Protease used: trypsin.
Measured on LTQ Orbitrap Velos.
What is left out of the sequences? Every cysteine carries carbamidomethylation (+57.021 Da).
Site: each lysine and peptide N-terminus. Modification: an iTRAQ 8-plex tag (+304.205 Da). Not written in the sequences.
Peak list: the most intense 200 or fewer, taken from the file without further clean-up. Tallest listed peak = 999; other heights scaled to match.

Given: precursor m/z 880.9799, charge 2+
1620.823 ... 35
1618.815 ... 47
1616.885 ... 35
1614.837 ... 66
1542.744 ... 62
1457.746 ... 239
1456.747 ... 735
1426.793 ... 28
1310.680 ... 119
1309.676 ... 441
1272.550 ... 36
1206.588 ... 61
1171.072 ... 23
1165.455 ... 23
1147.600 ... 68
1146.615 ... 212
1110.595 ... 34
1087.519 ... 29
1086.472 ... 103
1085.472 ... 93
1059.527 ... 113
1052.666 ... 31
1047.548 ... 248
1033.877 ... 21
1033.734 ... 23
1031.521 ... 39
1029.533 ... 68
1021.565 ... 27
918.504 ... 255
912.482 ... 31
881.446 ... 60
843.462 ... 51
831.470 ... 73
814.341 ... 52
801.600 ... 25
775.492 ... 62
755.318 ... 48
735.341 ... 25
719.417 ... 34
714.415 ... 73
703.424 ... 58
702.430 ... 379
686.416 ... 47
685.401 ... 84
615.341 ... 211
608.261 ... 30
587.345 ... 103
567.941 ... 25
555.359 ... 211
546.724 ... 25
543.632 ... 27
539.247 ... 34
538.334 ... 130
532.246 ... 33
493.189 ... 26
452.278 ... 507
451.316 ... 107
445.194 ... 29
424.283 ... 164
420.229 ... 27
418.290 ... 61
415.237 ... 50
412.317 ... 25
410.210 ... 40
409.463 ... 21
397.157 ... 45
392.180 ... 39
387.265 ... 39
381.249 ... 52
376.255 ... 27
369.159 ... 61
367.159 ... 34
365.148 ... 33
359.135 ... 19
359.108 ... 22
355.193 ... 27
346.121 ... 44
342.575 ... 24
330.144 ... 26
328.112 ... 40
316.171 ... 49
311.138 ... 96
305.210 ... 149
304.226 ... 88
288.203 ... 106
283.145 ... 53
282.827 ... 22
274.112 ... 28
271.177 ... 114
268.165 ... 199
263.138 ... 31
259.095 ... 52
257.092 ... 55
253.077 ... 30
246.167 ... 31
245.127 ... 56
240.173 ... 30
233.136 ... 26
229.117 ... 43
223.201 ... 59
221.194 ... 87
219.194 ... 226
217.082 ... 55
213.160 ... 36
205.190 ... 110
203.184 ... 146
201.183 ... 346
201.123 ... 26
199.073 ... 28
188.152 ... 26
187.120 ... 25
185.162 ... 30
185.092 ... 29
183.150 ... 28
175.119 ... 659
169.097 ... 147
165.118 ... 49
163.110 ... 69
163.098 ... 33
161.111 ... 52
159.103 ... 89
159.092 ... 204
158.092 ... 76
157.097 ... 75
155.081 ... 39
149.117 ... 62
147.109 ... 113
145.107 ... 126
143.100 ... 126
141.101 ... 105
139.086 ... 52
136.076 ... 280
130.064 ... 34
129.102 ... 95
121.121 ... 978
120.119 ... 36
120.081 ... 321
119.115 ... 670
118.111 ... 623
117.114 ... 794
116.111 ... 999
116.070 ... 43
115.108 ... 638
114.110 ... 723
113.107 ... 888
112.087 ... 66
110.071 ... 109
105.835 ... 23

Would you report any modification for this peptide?
No, nothing to report.

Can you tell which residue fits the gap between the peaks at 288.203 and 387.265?
Between the peaks lies a gap of 99.062, matching valine (V), for which the residue mass is 99.068.

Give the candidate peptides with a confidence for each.
FYVESEFPAVLR - 0.99

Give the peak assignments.
* 116.111 = tag reporter
* 121.121 = tag reporter
* 113.107 = tag reporter
* 117.114 = tag reporter
* 114.110 = tag reporter
* 119.115 = tag reporter
* 175.119 = y1
* 115.108 = tag reporter
* 118.111 = tag reporter
* 452.278 = b1
* 1309.676 = y11
* 702.430 = y6
* 136.076 = Y immonium
* 918.504 = y8
* 1047.548 = y9
* 1146.615 = y10
* 615.341 = b2
* 555.359 = y5
* 268.165 = PAV internal
* 424.283 = a1
* 305.210 = tag ion
* 169.097 = PA internal
* 538.334 = y5-17
* 1310.680 = y11 iso1
* 271.177 = y2-17
* 1059.527 = b6
* 288.203 = y2
* 141.101 = PA-28 internal
* 587.345 = a2
* 685.401 = y6-17
* 158.092 = y1-17
* 831.470 = y7
* 714.415 = b3
* 1029.533 = y9-18
* 112.087 = R-17 immonium
* 1206.588 = b7
* 245.127 = FP internal
* 217.082 = ES internal
* 381.249 = PAVL internal
* 843.462 = b4
* 686.416 = a3
* 229.117 = VE internal
* 387.265 = y3
* 392.180 = YVE internal
* 120.119 = tag reporter
* 213.160 = VL internal
* 263.138 = YV internal
* 912.482 = b5-18
* 445.194 = VESE internal
* 199.073 = ES-18 internal
* 201.123 = VE-28 internal
* 493.189 = ESEF internal

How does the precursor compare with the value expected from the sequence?
Computed m/z 880.9799, giving 0.0 ppm error.

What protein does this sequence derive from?
DNA 3'-5' helicase (PTTT1_LOCUS13584, A0A8J9X1V1), residues 104 to 115.